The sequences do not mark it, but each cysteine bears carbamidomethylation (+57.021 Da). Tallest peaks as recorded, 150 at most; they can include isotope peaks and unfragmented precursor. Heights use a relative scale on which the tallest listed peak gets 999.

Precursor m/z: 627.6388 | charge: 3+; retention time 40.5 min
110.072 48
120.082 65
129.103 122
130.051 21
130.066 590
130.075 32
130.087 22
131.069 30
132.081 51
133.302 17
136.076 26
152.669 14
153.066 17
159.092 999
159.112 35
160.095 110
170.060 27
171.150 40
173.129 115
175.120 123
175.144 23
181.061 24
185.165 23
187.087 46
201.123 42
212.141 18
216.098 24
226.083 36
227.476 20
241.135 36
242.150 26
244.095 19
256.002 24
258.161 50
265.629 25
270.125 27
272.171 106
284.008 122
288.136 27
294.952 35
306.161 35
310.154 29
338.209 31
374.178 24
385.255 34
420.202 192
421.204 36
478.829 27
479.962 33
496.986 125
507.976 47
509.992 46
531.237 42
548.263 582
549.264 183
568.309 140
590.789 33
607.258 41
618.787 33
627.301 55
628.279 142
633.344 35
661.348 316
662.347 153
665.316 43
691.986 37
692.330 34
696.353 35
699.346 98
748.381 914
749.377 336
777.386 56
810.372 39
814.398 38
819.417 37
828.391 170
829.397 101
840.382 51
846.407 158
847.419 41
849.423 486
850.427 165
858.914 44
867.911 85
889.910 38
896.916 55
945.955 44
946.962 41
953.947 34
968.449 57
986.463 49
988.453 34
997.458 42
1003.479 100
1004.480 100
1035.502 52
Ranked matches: {"(+43.01)-TAEKLMEWTSLQNMR": "99%"}
Modifications: carbamylation on the N-terminus
Calculated mass: 1879.8921 Da
Mass error: +1.3 ppm
Intensity explained: 57%
Assignments: 159.092 immonium W, 160.095 immonium W 13C, 173.129 int(SL-CO), 175.120 y1, 201.123 int(SL), 216.098 b2, 242.150 int(LQ), 270.125 int(WT-H2O), 288.136 int(WT), 306.161 y2, 374.178 int(LME), 420.202 y3, 421.204 y3 13C, 531.237 y4-NH3, 548.263 y4, 549.264 y4 13C, 568.309 b5-H2O, 661.348 y5, 662.347 y5 13C, 699.346 b6-H2O, 748.381 y6, 828.391 b7-H2O, 829.397 b7-H2O 13C, 846.407 b7, 849.423 y7, 850.427 y7 13C, 1035.502 y8

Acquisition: Derived from Homo sapiens. Dissociation method: HCD.